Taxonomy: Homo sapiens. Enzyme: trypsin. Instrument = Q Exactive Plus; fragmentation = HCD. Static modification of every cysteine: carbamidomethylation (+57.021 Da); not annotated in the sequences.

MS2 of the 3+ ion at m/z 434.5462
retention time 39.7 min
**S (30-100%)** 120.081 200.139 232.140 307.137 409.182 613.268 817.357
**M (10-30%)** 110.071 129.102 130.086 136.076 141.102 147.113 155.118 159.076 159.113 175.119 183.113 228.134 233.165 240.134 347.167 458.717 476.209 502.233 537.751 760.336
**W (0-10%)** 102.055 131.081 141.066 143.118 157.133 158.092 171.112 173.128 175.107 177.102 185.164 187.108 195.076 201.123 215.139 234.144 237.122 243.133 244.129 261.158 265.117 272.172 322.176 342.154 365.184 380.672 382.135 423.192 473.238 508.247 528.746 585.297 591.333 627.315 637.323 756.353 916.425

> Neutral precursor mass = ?
1300.617 Da = 3 × (m/z − 1.00728).

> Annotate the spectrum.
immonium E at 102.055; immonium H at 110.071; immonium F at 120.081; AS-CO internal at 131.081; AS-H2O internal at 141.066; y1-NH3 at 158.092; AS internal at 159.076; SV-CO internal at 159.113; y1 at 175.119; SV internal at 187.108; a2 at 200.139; b2 at 228.134; y2 at 232.140; SVG internal at 244.129; y5(2+) at 307.137; GFH internal at 342.154; y3 at 347.167; y6(2+) at 380.672; HED internal at 382.135; y7(2+) at 409.182; y8(2+) at 458.717; y4 at 476.209; y9(2+) at 502.233; y10-H2O(2+) at 528.746; y10(2+) at 537.751; y5 at 613.268; y6 at 760.336; y7 at 817.357; y8 at 916.425

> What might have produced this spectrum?
  NIASVGFHEDGR	99%

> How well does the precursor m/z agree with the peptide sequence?
The m/z should be 434.5459 in theory, so the error is +0.6 ppm.

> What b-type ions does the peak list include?
b2.